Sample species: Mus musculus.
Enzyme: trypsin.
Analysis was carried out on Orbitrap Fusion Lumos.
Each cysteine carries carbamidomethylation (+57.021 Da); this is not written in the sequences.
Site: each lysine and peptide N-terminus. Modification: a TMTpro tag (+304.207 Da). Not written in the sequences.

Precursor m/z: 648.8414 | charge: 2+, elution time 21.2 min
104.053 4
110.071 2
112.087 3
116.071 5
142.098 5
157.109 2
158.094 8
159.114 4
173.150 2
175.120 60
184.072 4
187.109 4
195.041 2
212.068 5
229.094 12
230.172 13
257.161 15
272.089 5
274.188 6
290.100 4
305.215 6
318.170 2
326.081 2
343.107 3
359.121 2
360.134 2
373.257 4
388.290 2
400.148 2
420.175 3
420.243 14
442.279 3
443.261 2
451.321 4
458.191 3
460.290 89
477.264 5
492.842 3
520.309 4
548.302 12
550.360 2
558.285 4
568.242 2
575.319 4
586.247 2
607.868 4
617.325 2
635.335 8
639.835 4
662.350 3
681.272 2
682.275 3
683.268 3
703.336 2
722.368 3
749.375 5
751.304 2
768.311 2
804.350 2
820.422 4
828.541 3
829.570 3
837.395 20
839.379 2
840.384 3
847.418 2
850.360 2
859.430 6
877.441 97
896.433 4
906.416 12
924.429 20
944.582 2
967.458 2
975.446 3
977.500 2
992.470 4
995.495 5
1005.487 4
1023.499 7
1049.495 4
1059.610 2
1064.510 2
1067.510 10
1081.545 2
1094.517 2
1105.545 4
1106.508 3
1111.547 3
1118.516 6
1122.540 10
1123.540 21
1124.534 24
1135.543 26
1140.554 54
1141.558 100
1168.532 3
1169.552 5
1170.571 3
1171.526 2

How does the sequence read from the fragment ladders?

The neutral mass is 1295.668 Da for the 2+ precursor at m/z 648.8414.

y-ion series, C-terminus onward, starting at 19.018 (water plus a proton):
y1 175.120: +156.102 = R
y2 274.188: +99.068 = V
y3 373.257: +99.069 = V
y4 460.290: +87.033 = S
y5 575.319: +115.029 = D
y6 662.350: +87.031 = S
y8 820.422: +158.072 = possibly A + S, or G + T (order not shown)
y9 877.441: +57.019 = G
From: last y ion; to: whole peptide (MH+); difference: 419.23 = D with the terminal +304.21

b series | from N-terminus | start H+ (1.007):
b1 420.243: +419.236 = D with the terminal +304.21
b2 477.264: +57.021 = G
b3 548.302: +71.038 = A
b4 635.335: +87.033 = S
b5 722.368: +87.033 = S
b6 837.395: +115.027 = D
b7 924.429: +87.034 = S
b8 1023.499: +99.070 = V
Delta mass, final b ion to full peptide (MH+ minus water): 255.17 = possibly R + V (order not shown)

So the match is DGASSDSVVR, and its mass works out to 1295.664 Da.

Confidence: high
Marked peaks: y1 +R 175.120; y2 +V 274.188; y3 +V 373.257; y4 +S 460.290; y5 +D 575.319; y6 +S 662.350; y8 +AS 820.422; y9 +G 877.441; b1 +D 420.243; b2 +G 477.264; b3 +A 548.302; b4 +S 635.335; b5 +S 722.368; b6 +D 837.395; b7 +S 924.429; b8 +V 1023.499; y1-H2O 157.109; y1-NH3 158.094; y2-NH3 257.161; y4-H2O 442.279; y4-NH3 443.261; y5-NH3 558.285; y9-H2O 859.430; b4-H2O 617.325; b7-H2O 906.416; b8-H2O 1005.487; a3 520.309; a7 896.433; a8 995.495; precursor-H2O++ 639.835; internal SV-CO 159.114; internal SV 187.109; internal SSD-H2O 272.089; internal SSD 290.100; imm R-NH3 112.087; tag ion 305.215